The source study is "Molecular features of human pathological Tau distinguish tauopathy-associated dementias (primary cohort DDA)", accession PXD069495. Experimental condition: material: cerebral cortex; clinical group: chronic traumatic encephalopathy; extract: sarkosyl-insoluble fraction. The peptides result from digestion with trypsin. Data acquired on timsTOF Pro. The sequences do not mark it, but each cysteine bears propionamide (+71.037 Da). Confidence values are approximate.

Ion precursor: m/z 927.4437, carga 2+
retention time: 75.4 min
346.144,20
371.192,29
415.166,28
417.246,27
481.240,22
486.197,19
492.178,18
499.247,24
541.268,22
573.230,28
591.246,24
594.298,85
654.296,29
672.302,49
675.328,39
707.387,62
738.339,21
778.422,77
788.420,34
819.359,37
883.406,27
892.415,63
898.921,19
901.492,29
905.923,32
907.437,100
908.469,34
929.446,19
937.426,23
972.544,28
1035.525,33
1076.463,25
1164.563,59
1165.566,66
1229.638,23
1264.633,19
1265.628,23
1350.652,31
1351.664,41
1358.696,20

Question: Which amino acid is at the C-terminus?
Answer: Arginine, R.

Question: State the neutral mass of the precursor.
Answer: M = (m/z − 1.00728) × 2 = 1852.873 Da.

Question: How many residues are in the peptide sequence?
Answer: Residues: 17.

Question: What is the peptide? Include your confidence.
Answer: MDVSASVEQEALSNAFR
Certainty: very strong, 99%

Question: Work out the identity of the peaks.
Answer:
346.14: b3
415.17: b4-H2O
486.20: b5-H2O
573.23: b6-H2O
591.25: b6
594.30: y5
672.30: b7-H2O
707.39: y6
778.42: y7
819.36: b8
1035.53: y9
1076.46: b10
1164.56: y10
1165.57: y10 13C
1350.65: y12
1351.66: y12 13C

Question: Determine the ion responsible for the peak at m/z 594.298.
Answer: The peak at m/z 594.298 is assigned to y5, which represents the last 5 residues (SNAFR), charge 1+.

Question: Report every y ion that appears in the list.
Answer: y5, y6, y7, y9, y10 and y12.

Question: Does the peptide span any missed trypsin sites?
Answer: No, none.

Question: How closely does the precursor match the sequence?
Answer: Calculated m/z 927.4385 implies an error of +5.6 ppm.